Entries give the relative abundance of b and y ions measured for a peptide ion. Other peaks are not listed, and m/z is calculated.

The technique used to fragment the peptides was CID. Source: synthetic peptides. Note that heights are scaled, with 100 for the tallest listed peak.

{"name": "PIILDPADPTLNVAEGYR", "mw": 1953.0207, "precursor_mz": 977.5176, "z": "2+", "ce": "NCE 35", "peak_mz": [324.228, 338.182, 395.204, 437.312, 524.246, 552.339, 560.293, 595.283, 617.807, 649.392, 653.325, 694.352, 701.852, 720.429, 759.365, 808.395, 815.907, 835.456, 872.449, 921.479, 928.991, 932.509, 1022.527, 1033.556, 1119.579, 1146.641, 1234.606, 1260.683, 1305.643, 1359.752, 1402.696, 1430.789, 1517.723, 1559.832, 1616.853, 1630.807, 1743.891, 1779.916], "y": [10.6, 0.4, 5.7, 7.8, 5.2, 53.2, 0.7, 9.1, 0.3, 1.3, 0.2, 3.5, 12.9, 5.3, 1.5, 9.9, 2.8, 42.1, 7.0, 3.2, 0.5, 0.4, 1.6, 1.4, 78.6, 3.0, 11.5, 1.3, 4.1, 3.2, 100.0, 1.4, 22.6, 2.3, 0.3, 9.3, 1.6, 1.1], "annotation": ["b3", "y2", "y3", "b4", "y4", "b5", "y10^2", "y5", "y11^2", "b6", "y12^2", "y6", "y13^2", "b7", "y14^2", "y7", "y15^2", "b8", "y16^2", "y8", "y17^2", "b9", "y9", "b10", "y10", "b11", "y11", "b12", "y12", "b13", "y13", "b14", "y14", "b15", "b16", "y15", "y16", "b17"]}

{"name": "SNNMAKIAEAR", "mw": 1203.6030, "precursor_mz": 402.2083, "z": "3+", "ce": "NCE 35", "peak_mz": [123.582, 175.119, 188.103, 202.082, 223.622, 246.156, 280.164, 316.125, 323.652, 344.211, 375.199, 379.730, 380.195, 415.713, 445.250, 446.236, 447.166, 480.234, 502.271, 515.753, 518.203, 559.293, 559.320, 646.298, 687.415, 758.452, 759.382, 830.419], "y": [0.1, 5.0, 0.8, 14.8, 6.6, 14.0, 9.5, 3.3, 8.0, 8.6, 31.1, 21.8, 13.5, 5.0, 22.1, 28.8, 9.2, 2.0, 100.0, 1.4, 4.9, 19.3, 19.3, 4.3, 0.6, 1.7, 2.5, 0.3], "annotation": ["y2^2", "y1", "y3^2", "b2", "y4^2", "y2", "y5^2", "b3", "b6^2", "y6^2", "y3", "y7^2", "b7^2", "b8^2", "y8^2", "y4", "b4", "b9^2", "y9^2", "b10^2", "b5", "y10^2", "y5", "b6", "y6", "y7", "b7", "b8"]}

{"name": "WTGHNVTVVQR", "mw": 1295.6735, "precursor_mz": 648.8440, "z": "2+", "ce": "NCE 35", "peak_mz": [288.134, 303.178, 348.167, 351.219, 402.246, 408.240, 476.770, 482.215, 497.759, 501.314, 505.281, 555.804, 596.258, 602.362, 695.326, 701.430, 796.374, 815.473, 895.442, 952.532, 994.510, 1009.554, 1110.601, 1122.569], "y": [5.9, 6.5, 1.7, 2.4, 29.4, 5.7, 53.2, 20.4, 10.3, 17.7, 91.7, 44.0, 27.3, 71.5, 33.2, 43.8, 8.7, 100.0, 16.8, 11.8, 14.1, 32.5, 4.5, 10.6], "annotation": ["b2", "y2", "b6^2", "y6^2", "y3", "y7^2", "y8^2", "b4", "b9^2", "y4", "y9^2", "y10^2", "b5", "y5", "b6", "y6", "b7", "y7", "b8", "y8", "b9", "y9", "y10", "b10"]}

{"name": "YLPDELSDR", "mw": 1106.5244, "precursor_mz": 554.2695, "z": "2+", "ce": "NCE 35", "peak_mz": [175.119, 245.635, 277.155, 290.146, 310.156, 374.207, 377.178, 416.196, 472.738, 489.234, 490.262, 618.277, 619.305, 731.361, 734.332, 818.393, 831.384, 933.420, 944.468], "y": [0.4, 0.1, 22.2, 0.3, 0.1, 0.4, 2.1, 100.0, 1.1, 0.4, 1.6, 0.9, 1.5, 1.2, 1.4, 0.4, 89.0, 0.5, 0.2], "annotation": ["y1", "y4^2", "b2", "y2", "y5^2", "b3", "y3", "y7^2", "y8^2", "b4", "y4", "b5", "y5", "b6", "y6", "b7", "y7", "b8", "y8"]}

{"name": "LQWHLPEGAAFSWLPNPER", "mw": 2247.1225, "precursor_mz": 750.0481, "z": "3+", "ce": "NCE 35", "peak_mz": [242.150, 258.132, 283.148, 304.162, 306.659, 363.201, 388.216, 401.214, 428.229, 452.737, 456.240, 481.248, 499.756, 515.257, 516.767, 552.285, 565.288, 573.291, 608.809, 612.310, 625.819, 644.328, 669.336, 672.838, 678.372, 725.394, 737.360, 762.375, 775.425, 785.886, 818.917, 842.428, 867.444, 904.468, 911.473, 924.465, 961.489, 972.991, 998.505, 1003.997, 1032.526, 1037.513, 1068.026, 1103.563, 1145.574, 1216.611, 1250.632, 1287.648, 1337.664, 1473.712, 1523.743, 1636.827], "y": [0.4, 0.3, 0.3, 0.2, 2.3, 1.0, 0.2, 4.2, 0.6, 0.7, 1.6, 0.5, 1.0, 2.1, 2.0, 4.3, 1.0, 2.9, 1.5, 95.8, 10.0, 2.6, 13.2, 0.8, 1.9, 20.4, 1.8, 12.9, 0.9, 0.8, 100.0, 0.6, 2.5, 0.8, 11.9, 7.5, 0.8, 1.2, 7.5, 1.2, 1.4, 3.2, 1.2, 3.0, 2.1, 3.7, 1.8, 0.3, 0.6, 0.1, 0.2, 0.5], "annotation": ["b2", "y4^2", "b4^2", "y2", "y5^2", "y6^2", "b6^2", "y3", "b3", "b7^2", "y7^2", "b8^2", "y8^2", "y4", "b9^2", "b10^2", "b4", "y9^2", "y10^2", "y5", "b11^2", "y11^2", "b12^2", "y12^2", "b5", "y6", "y13^2", "b13^2", "b6", "y14^2", "b14^2", "y15^2", "b15^2", "b7", "y7", "b16^2", "b8", "b17^2", "y8", "y17^2", "b9", "b18^2", "y18^2", "b10", "y9", "y10", "b11", "y11", "b12", "y13", "b13", "b14"]}

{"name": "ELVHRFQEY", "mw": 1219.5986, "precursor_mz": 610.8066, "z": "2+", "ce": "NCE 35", "peak_mz": [182.081, 240.134, 243.134, 311.124, 318.185, 342.202, 391.719, 439.182, 440.209, 455.748, 479.261, 489.743, 520.270, 546.285, 586.251, 635.362, 742.352, 782.431, 879.411, 910.489, 978.479, 1039.532, 1091.563], "y": [3.6, 1.1, 12.9, 8.6, 0.2, 4.4, 3.4, 6.8, 32.8, 19.4, 9.0, 48.7, 100.0, 9.0, 6.6, 14.1, 41.2, 11.2, 48.7, 21.3, 15.9, 2.3, 0.2], "annotation": ["y1", "b4^2", "b2", "y2", "b5^2", "b3", "b6^2", "y3", "y6^2", "b7^2", "b4", "y7^2", "b8^2", "y8^2", "y4", "b5", "y5", "b6", "y6", "b7", "y7", "b8", "y8"]}

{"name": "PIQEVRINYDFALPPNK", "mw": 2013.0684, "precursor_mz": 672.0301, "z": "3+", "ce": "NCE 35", "peak_mz": [211.144, 228.134, 261.156, 320.195, 339.203, 358.208, 362.211, 418.753, 451.243, 455.261, 468.245, 475.775, 532.774, 557.306, 567.314, 568.345, 589.796, 614.820, 639.382, 646.338, 688.354, 723.872, 724.388, 773.922, 780.414, 786.451, 828.941, 836.499, 838.444, 877.467, 901.478, 902.473, 950.542, 959.015, 1064.541, 1113.605, 1178.584, 1228.632, 1291.668, 1446.738, 1447.769, 1559.822, 1675.880], "y": [4.9, 0.5, 0.4, 0.1, 7.2, 2.9, 2.1, 1.2, 0.2, 35.2, 4.1, 4.5, 0.6, 3.7, 2.2, 9.0, 0.2, 12.2, 10.2, 0.9, 4.2, 23.0, 23.0, 16.1, 8.1, 11.8, 3.7, 2.5, 34.4, 1.2, 9.5, 100.0, 3.3, 14.4, 2.2, 1.3, 1.0, 1.2, 0.4, 1.1, 0.3, 1.4, 0.1], "annotation": ["b2", "y4^2", "y2", "y6^2", "b3", "y3", "b6^2", "b7^2", "y8^2", "y4", "b4", "b8^2", "y9^2", "b9^2", "b5", "y5", "y10^2", "b10^2", "y6", "y11^2", "b11^2", "b12^2", "y12^2", "y13^2", "b13^2", "y7", "b14^2", "b7", "y14^2", "b15^2", "y8", "y15^2", "b8", "y16^2", "y9", "b9", "y10", "b10", "y11", "b12", "y12", "b13", "y14"]}

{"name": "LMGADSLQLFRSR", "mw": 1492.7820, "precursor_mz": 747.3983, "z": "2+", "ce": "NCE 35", "peak_mz": [245.132, 262.151, 302.153, 373.190, 403.735, 418.252, 460.277, 488.217, 503.793, 561.307, 565.320, 575.249, 596.825, 616.826, 625.336, 660.342, 678.405, 688.333, 690.856, 806.463, 816.392, 919.547, 929.476, 1006.579, 1076.544, 1121.606, 1192.643, 1232.646, 1249.665, 1319.678], "y": [1.7, 3.6, 2.3, 1.7, 2.2, 2.7, 1.7, 3.0, 100.0, 2.4, 2.8, 1.2, 1.2, 1.9, 9.5, 1.6, 2.8, 1.9, 3.0, 2.5, 2.1, 1.4, 1.0, 2.8, 1.9, 1.0, 0.1, 11.2, 1.0, 3.4], "annotation": ["b2", "y2", "b3", "b4", "y6^2", "y3", "y7^2", "b5", "y8^2", "y9^2", "y4", "b6", "y10^2", "b11^2", "y11^2", "b12^2", "y5", "b7", "y12^2", "y6", "b8", "y7", "b9", "y8", "b10", "y9", "y10", "b11", "y11", "b12"]}

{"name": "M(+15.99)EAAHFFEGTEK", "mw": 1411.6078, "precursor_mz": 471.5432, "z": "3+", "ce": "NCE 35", "peak_mz": [147.113, 189.105, 217.616, 276.155, 277.085, 278.613, 282.137, 348.122, 352.147, 377.203, 419.159, 425.681, 429.206, 434.225, 490.203, 497.735, 518.713, 533.254, 556.218, 563.267, 568.772, 569.237, 633.293, 633.758, 703.287, 710.336, 850.355, 857.404, 979.398, 994.463, 1036.419, 1065.500, 1136.537, 1137.467], "y": [3.6, 1.4, 2.1, 3.4, 14.0, 11.3, 2.1, 9.5, 15.6, 4.7, 3.8, 22.3, 50.4, 37.0, 6.7, 14.0, 3.0, 59.9, 22.8, 27.0, 100.0, 87.9, 41.0, 41.0, 2.3, 27.1, 1.7, 13.3, 0.7, 0.4, 0.7, 0.3, 0.2, 1.0], "annotation": ["y1", "y3^2", "y4^2", "y2", "b2", "b5^2", "y5^2", "b3", "b6^2", "y3", "b4", "b7^2", "y7^2", "y4", "b8^2", "y8^2", "b9^2", "y9^2", "b5", "y5", "y10^2", "b10^2", "y11^2", "b11^2", "b6", "y6", "b7", "y7", "b8", "y8", "b9", "y9", "y10", "b10"]}

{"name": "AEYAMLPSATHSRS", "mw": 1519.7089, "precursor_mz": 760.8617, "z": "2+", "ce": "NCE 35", "peak_mz": [262.151, 349.183, 364.150, 373.183, 421.709, 435.187, 478.251, 486.242, 543.772, 566.228, 579.290, 587.290, 630.290, 658.327, 660.822, 679.312, 708.340, 725.343, 745.359, 776.365, 842.411, 863.397, 934.434, 955.496, 1035.482, 1086.536, 1157.573, 1172.541, 1259.573, 1320.636, 1449.679], "y": [0.3, 1.2, 3.9, 0.4, 2.9, 4.8, 2.0, 3.1, 2.4, 11.0, 3.6, 5.4, 0.7, 7.6, 17.6, 16.3, 14.8, 3.4, 2.5, 0.4, 100.0, 0.5, 1.6, 19.7, 0.9, 8.7, 2.1, 1.5, 0.5, 0.9, 0.1], "annotation": ["y2", "y3", "b3", "y7^2", "y8^2", "b4", "y9^2", "y4", "y10^2", "b5", "y11^2", "y5", "b12^2", "y6", "y12^2", "b6", "b13^2", "y13^2", "y7", "b7", "y8", "b8", "b9", "y9", "b10", "y10", "y11", "b11", "b12", "y12", "y13"]}

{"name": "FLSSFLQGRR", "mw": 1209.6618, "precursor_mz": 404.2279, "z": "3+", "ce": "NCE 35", "peak_mz": [166.114, 175.119, 194.624, 258.654, 261.160, 315.196, 331.220, 348.192, 388.730, 432.246, 435.224, 475.762, 516.300, 518.782, 532.304, 582.292, 695.376, 776.453], "y": [0.1, 0.3, 0.1, 0.3, 15.7, 0.9, 0.1, 1.4, 1.7, 3.9, 0.1, 100.0, 0.1, 0.1, 6.6, 0.1, 0.1, 0.1], "annotation": ["y2^2", "y1", "y3^2", "y4^2", "b2", "y5^2", "y2", "b3", "y6^2", "y7^2", "b4", "y8^2", "y4", "b9^2", "y9^2", "b5", "b6", "y6"]}

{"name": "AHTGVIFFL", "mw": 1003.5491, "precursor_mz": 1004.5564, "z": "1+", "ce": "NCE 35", "peak_mz": [310.151, 367.172, 426.239, 466.241, 539.323, 579.325, 638.391, 695.413, 726.393, 796.460, 873.462, 933.519], "y": [0.5, 1.0, 0.8, 14.8, 0.6, 28.5, 0.3, 1.5, 50.5, 9.4, 100.0, 2.7], "annotation": ["b3", "b4", "y3", "b5", "y4", "b6", "y5", "y6", "b7", "y7", "b8", "y8"]}

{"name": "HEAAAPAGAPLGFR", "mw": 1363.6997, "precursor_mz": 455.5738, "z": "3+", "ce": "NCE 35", "peak_mz": [175.119, 190.108, 205.095, 240.614, 246.650, 267.109, 289.140, 295.176, 322.187, 324.659, 330.695, 338.146, 353.169, 359.206, 379.209, 388.688, 409.183, 437.214, 443.251, 478.769, 480.220, 492.293, 493.756, 514.288, 522.267, 549.806, 577.273, 589.346, 595.801, 614.328, 648.310, 660.383, 705.331, 717.404, 776.369, 788.441, 873.421, 885.494], "y": [0.2, 0.1, 0.1, 0.1, 0.1, 0.1, 12.3, 93.1, 1.6, 12.9, 4.1, 0.3, 43.2, 5.6, 12.0, 100.0, 0.7, 8.0, 13.1, 0.8, 16.4, 5.0, 10.1, 0.1, 2.6, 0.4, 0.3, 89.9, 0.7, 0.1, 6.2, 3.1, 26.0, 11.5, 28.9, 1.7, 0.1, 0.1], "annotation": ["y1", "y3^2", "b4^2", "b5^2", "y4^2", "b2", "b6^2", "y5^2", "y2", "b7^2", "y6^2", "b3", "b8^2", "y7^2", "y3", "b9^2", "b4", "b10^2", "y9^2", "y10^2", "b5", "y4", "b11^2", "y11^2", "b12^2", "y12^2", "b6", "y5", "b13^2", "y13^2", "b7", "y6", "b8", "y7", "b9", "y8", "b10", "y9"]}

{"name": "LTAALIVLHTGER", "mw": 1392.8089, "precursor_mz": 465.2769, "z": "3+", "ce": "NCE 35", "peak_mz": [175.119, 181.095, 215.139, 286.176, 300.148, 304.162, 356.690, 357.213, 361.183, 406.225, 462.231, 462.767, 466.800, 470.297, 517.324, 519.309, 545.835, 554.827, 583.381, 590.346, 599.290, 610.356, 640.870, 682.450, 712.374, 795.534, 811.442, 924.526, 932.593, 1033.641, 1037.610], "y": [1.2, 0.2, 14.4, 1.0, 3.2, 0.2, 8.3, 5.2, 1.5, 6.6, 0.7, 0.7, 0.1, 0.6, 2.8, 17.3, 0.9, 18.9, 1.7, 100.0, 3.3, 0.9, 17.2, 0.8, 6.7, 0.2, 1.2, 0.3, 0.1, 0.1, 0.1], "annotation": ["y1", "y3^2", "b2", "b3", "y5^2", "y2", "y6^2", "b4", "y3", "y7^2", "y4", "y8^2", "b9^2", "b5", "b10^2", "y9^2", "b11^2", "y10^2", "b6", "y11^2", "y5", "b12^2", "y12^2", "b7", "y6", "b8", "y7", "y8", "b9", "b10", "y9"]}